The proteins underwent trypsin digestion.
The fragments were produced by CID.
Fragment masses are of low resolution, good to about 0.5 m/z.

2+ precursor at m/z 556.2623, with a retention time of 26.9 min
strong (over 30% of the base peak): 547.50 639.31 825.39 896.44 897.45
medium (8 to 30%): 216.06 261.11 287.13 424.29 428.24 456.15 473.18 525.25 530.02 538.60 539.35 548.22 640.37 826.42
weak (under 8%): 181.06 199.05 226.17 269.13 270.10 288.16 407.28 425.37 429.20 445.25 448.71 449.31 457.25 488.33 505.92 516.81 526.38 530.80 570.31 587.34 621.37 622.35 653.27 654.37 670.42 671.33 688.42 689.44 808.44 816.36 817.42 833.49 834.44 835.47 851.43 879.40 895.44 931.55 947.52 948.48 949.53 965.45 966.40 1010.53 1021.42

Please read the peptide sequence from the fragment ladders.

The precursor ion (m/z 556.2623, charge 2+) has a neutral mass of 1110.510 Da.

Reading from the C-terminal end, the y series starts at water plus a proton (19.018):
y2 261.11: +242.09 = a gap (could be E + L/I, or K/Q + N, in either order)
y3 424.29: +163.18 = Y
y4 525.25: +100.96 = T
y5 639.31: +114.06 = N
y6 825.39: +186.08 = W
y7 896.44: +71.05 = A
y8 1010.53: +114.09 = N
Delta (MH+ - last y): 100.99 = T

b series, N-terminal end first, starting from the mass of a proton (1.007):
b2 216.06: +215.05 = a gap (could be K/Q + S, or N + T, in either order)
b3 287.13: +71.07 = A
b4 473.18: +186.05 = W
b5 587.34: +114.16 = N
b6 688.42: +101.08 = T
b7 851.43: +163.01 = Y
b8 965.45: +114.02 = N
Going from the last b ion to the whole peptide (MH+ minus water): 128.06 = K/Q

Peptide match TNAWNTYNK; calc. mass 1110.509 Da. Telling K from Q takes more than these masses.

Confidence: 0.99
What each peak is: 199.05: b2-17, 216.06: b2, 261.11: y2, 269.13: b3-18, 287.13: b3, 407.28: y3-17, 424.29: y3, 425.37: y3 M+1, 445.25: a4, 448.71: y7(2+), 456.15: b4-17, 457.25: b4-17 M+1, 473.18: b4, 525.25: y4, 526.38: y4 M+1, 547.50: precursor-18(2+), 548.22: precursor-17(2+), 570.31: b5-17, 587.34: b5, 621.37: y5-18, 622.35: y5-17, 639.31: y5, 640.37: y5 M+1, 671.33: b6-17, 688.42: b6, 689.44: b6 M+1, 808.44: y6-17, 825.39: y6, 826.42: y6 M+1, 834.44: b7-17, 835.47: b7-17 M+1, 851.43: b7, 879.40: y7-17, 896.44: y7, 897.45: y7 M+1, 948.48: b8-17, 949.53: b8-17 M+1, 965.45: b8, 1010.53: y8